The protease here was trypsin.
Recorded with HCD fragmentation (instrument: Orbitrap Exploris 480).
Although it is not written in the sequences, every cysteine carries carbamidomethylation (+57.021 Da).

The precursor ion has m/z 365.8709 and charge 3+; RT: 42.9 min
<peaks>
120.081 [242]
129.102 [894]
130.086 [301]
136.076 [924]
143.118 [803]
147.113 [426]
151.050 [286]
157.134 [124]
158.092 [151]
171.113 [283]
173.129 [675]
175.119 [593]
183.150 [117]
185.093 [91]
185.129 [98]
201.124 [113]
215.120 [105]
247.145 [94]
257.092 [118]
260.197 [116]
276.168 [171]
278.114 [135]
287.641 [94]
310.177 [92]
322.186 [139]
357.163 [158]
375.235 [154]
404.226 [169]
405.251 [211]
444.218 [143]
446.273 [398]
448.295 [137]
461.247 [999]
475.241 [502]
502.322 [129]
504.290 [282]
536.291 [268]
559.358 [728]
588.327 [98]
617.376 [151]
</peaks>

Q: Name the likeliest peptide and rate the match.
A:
1. KLYMVGQTR, probability 0.99

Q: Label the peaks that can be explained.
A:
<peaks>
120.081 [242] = unassigned
129.102 [894] = unassigned
130.086 [301] = unassigned
136.076 [924] = Imm-Y
143.118 [803] = unassigned
147.113 [426] = unassigned
151.050 [286] = unassigned
157.134 [124] = unassigned
158.092 [151] = y1-17
171.113 [283] = unassigned
173.129 [675] = unassigned
175.119 [593] = y1
183.150 [117] = unassigned
185.093 [91] = unassigned
185.129 [98] = unassigned
201.124 [113] = unassigned
215.120 [105] = unassigned
247.145 [94] = unassigned
257.092 [118] = unassigned
260.197 [116] = unassigned
276.168 [171] = y2
278.114 [135] = unassigned
287.641 [94] = unassigned
310.177 [92] = unassigned
322.186 [139] = unassigned
357.163 [158] = unassigned
375.235 [154] = unassigned
404.226 [169] = y3
405.251 [211] = b3
444.218 [143] = y4-17
446.273 [398] = unassigned
448.295 [137] = unassigned
461.247 [999] = y4
475.241 [502] = unassigned
502.322 [129] = unassigned
504.290 [282] = unassigned
536.291 [268] = b4
559.358 [728] = unassigned
588.327 [98] = unassigned
617.376 [151] = unassigned
</peaks>

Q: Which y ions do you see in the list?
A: y1, y2, y3 and y4.